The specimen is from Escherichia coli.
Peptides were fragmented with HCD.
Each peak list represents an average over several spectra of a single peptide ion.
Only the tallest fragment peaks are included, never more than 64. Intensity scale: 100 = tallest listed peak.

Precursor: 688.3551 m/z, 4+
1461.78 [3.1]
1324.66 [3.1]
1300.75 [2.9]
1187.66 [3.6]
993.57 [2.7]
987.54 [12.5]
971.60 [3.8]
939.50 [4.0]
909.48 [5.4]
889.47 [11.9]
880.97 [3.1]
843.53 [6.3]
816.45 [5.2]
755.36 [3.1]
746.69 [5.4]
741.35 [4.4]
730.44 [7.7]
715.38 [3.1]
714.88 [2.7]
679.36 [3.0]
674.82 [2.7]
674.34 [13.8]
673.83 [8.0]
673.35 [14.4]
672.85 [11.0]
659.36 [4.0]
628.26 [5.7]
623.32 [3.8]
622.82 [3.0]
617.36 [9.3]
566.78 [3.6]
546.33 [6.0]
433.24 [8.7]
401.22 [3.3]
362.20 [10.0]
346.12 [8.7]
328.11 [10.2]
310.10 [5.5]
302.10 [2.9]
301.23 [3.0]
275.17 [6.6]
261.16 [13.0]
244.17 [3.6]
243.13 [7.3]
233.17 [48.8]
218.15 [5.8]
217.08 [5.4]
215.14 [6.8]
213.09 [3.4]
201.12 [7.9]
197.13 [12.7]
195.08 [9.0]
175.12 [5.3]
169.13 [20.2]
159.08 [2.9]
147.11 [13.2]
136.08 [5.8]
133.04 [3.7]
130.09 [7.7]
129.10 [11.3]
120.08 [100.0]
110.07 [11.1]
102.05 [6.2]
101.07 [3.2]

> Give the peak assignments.
101.07 is Imm-Q, 102.05 is Imm-E, 110.07 is Imm-H, 120.08 is Imm-F, 129.10 is y(1)-H2O, 130.09 is y(1)-NH3, 133.04 is Imm-C(cam), 147.11 is y(1), 159.08 is internal AS, 169.13 is internal PV-CO, 197.13 is internal PV, 201.12 is y(2)-NH3, 215.14 is internal LE-CO, 217.08 is internal TD, 218.15 is y(2), 233.17 is a(2), 243.13 is internal LE, 261.16 is b(2), 275.17 is y(3), 328.11 is internal ETD-H2O, 346.12 is internal ETD, 362.20 is y(4), 401.22 is internal PVFG, 433.24 is y(5), 546.33 is y(6), 617.36 is y(7), 623.32 is y(12)²⁺, 674.34 is internal PVFGIC(cam), 730.44 is y(8), 843.53 is y(9), 971.60 is y(10)

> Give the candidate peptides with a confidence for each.
FLETDIPVFGIC(cam)LGH(ph)QLLALASGAK
Chance of being right: 0.99

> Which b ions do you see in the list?
b2.

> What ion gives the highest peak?
m/z 120.08 is due to Imm-F, that is, the immonium ion of phenylalanine.